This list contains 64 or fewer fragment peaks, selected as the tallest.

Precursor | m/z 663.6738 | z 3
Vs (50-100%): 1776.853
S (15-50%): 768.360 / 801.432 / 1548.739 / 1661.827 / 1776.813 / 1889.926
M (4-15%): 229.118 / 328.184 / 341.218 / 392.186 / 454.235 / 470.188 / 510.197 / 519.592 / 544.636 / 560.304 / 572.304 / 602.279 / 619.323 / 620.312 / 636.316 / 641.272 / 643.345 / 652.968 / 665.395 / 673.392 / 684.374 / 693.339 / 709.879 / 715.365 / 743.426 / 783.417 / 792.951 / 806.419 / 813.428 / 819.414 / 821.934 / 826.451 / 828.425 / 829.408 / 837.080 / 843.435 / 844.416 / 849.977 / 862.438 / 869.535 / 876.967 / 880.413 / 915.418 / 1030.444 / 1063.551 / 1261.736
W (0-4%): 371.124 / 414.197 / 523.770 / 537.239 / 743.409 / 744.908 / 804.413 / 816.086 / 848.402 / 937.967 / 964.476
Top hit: VIDLYNLKDFGQYADSK
Posterior probability: 0.99
Modifications: none
Molecular formula: C91H137N21O29
Calculated mass: 1987.9891 Da
Error: +5.3 ppm
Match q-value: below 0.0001
Observed mass: 1988.000 Da
Residues the ladder does not order: L7-K8, G11-K17
Matched peaks: 768.36 is y(7); 915.42 is y(8); 1030.44 is y(9); 636.32 is y(11)^2; 693.34 is y(12)^2; 1548.74 is y(13); 1661.83 is y(14); 1776.85 is y(15); 1889.93 is y(16); 328.18 is b(3); 880.41 is y(15)-NH3^2; 229.12 is int ID

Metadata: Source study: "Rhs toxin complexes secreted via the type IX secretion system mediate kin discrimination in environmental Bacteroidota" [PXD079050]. The biological source of the sample is Chryseobacterium nematophagum. Recorded for this sample: material: culture supernatant (secreted proteins); genotype: wild type; time: overnight culture; extract: TCA precipitation. The digesting enzyme was trypsin. Instrument of acquisition: timsTOF HT.